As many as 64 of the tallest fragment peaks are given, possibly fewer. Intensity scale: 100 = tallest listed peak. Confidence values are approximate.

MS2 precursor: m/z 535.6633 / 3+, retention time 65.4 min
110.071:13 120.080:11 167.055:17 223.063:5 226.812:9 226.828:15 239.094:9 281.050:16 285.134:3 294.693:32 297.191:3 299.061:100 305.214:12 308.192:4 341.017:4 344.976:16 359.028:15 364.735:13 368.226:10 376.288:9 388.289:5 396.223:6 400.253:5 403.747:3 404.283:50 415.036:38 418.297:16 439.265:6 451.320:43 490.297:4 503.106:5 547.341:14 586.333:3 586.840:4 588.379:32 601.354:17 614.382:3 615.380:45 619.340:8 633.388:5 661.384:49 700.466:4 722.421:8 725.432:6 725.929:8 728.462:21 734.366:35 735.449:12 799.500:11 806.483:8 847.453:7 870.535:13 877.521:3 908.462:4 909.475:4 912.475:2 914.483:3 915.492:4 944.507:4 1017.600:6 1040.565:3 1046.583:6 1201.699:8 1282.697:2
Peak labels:
- 451.32: y1
- 588.38: y2
- 294.69: y2²⁺
- 735.45: y3
- 368.23: y3²⁺
- 806.48: y4
- 403.75: y4²⁺
- 877.52: y5
- 439.27: y5²⁺
- 1201.70: y9
- 601.35: y9²⁺
- 404.28: b1
- 615.38: b4
- 728.46: b5
- 799.50: b6
- 870.54: b7
- 1017.60: b8
- 376.29: a1
- 700.47: a5
- 285.13: int. FH
- 396.22: int. PGGLA
- 110.07: imm H
- 120.08: imm F
- 305.21: intact tag
Putative peptide: (+304.21)-VPGGLAAFHK(+304.21) 99%
Mods: a TMTpro tag on the N-terminus and a TMTpro tag on K10
Mass error: -0.9 ppm
Backbone bonds with an ion: 7 of 9
From protein: Uracil phosphoribosyltransferase (Bd1532, Q6MMU1)
Location: 266-275
Species: Bdellovibrio bacteriovorus
Measured neutral mass: 1603.968 Da

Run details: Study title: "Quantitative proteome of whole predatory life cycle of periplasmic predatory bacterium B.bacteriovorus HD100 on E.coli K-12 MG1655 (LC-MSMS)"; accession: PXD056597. Biological source: Bdellovibrio bacteriovorus HD100. Digestion: trypsin. Run on Orbitrap Fusion Lumos.